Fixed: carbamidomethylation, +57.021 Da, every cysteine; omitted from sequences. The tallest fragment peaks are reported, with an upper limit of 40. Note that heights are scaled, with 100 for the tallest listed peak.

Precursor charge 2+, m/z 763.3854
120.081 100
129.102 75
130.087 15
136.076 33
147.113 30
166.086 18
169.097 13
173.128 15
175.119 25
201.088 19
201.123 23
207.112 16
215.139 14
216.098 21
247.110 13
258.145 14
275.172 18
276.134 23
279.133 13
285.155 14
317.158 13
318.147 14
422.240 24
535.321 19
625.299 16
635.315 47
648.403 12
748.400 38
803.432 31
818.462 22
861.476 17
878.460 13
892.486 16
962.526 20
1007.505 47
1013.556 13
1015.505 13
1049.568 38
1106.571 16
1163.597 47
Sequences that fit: {"AGSFGVDEDILFQK": "90%"}
Elemental formula: C69H104N16O23 | Calculated monoisotopic mass: 1524.7460 Da | Precursor error: +6.7 ppm | Cleavages seen: 10 of 13 | Measured neutral mass: 1524.756 Da | Stretches of unproven order: A1-S3, E8-D9
Assignments:
m/z 147.113: y1
m/z 275.172: y2
m/z 422.240: y3
m/z 535.321: y4
m/z 648.403: y5
m/z 892.486: y7
m/z 1007.505: y8
m/z 1106.571: y9
m/z 1163.597: y10
m/z 216.098: b3
m/z 129.102: y1-H2O
m/z 130.087: y1-NH3
m/z 258.145: y2-NH3
m/z 120.081: Imm-F

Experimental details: The enzyme used for digestion was trypsin. Which fragmentation method? HCD.